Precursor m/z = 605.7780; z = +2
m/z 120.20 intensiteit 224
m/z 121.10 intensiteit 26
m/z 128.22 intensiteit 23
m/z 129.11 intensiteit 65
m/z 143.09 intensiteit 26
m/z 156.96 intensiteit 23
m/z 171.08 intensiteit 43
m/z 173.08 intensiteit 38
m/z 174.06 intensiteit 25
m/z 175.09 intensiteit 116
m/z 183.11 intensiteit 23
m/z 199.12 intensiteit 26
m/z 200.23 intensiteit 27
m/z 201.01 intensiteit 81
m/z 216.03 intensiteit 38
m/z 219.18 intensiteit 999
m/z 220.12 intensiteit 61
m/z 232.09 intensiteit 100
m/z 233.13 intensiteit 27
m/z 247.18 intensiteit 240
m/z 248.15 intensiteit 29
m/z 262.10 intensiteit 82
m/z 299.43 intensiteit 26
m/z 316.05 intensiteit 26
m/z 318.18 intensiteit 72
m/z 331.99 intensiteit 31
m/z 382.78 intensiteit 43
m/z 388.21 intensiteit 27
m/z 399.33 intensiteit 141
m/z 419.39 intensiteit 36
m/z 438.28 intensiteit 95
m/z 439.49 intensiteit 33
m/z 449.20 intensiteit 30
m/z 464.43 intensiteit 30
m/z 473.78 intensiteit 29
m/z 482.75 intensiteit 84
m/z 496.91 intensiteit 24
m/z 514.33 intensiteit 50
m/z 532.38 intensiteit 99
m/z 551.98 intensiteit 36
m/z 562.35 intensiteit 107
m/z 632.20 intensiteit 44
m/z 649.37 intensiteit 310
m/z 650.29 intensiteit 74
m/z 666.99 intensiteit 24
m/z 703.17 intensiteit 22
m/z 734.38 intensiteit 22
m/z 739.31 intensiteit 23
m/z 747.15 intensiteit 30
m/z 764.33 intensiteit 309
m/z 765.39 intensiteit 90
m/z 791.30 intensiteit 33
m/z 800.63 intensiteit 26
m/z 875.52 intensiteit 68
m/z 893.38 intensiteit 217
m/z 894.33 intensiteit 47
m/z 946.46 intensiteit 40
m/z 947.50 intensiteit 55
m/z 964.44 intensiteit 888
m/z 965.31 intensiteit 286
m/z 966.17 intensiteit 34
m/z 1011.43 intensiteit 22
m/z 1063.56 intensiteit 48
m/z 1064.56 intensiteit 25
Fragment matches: 175.09 = y1 | 262.10 = y2 | 399.33 = y3 | 562.35 = y4 | 649.37 = y5 | 764.33 = y6 | 382.78 = y6^2+ | 893.38 = y7 | 964.44 = y8 | 482.75 = y8^2+ | 1063.56 = y9 | 532.38 = y9^2+ | 247.18 = b2 | 318.18 = b3 | 438.28 = y7-H2O^2+ | 946.46 = y8-H2O | 947.50 = y8-NH3 | 219.18 = a2 | 650.29 = y5 isotope | 765.39 = y6 isotope | 894.33 = y7 isotope | 965.31 = y8 isotope | 1064.56 = y9 isotope
Best hit: FVAEDSYHSR
ID confidence: near certain
Modifications: none | Chemical formula: C53H75N15O18 | Calculated mass: 1209.5415 Da | Bonds covered: 9 of 9 | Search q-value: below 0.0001 | Source protein: Fumarate reductase/succinate dehydrogenase (MSMEI_3570, I7FMU0) | Order not shown by the fragments: none

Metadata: Sample source (organism): Mycolicibacterium smegmatis. The sample: material: whole cells; medium: Middlebrook 7H9; time: mid-exponential phase (OD600 0.8); genotype: nagA deletion mutant. Digestion: trypsin. The instrument was Orbitrap Fusion. MS2 resolution: low (0.5 m/z tolerance).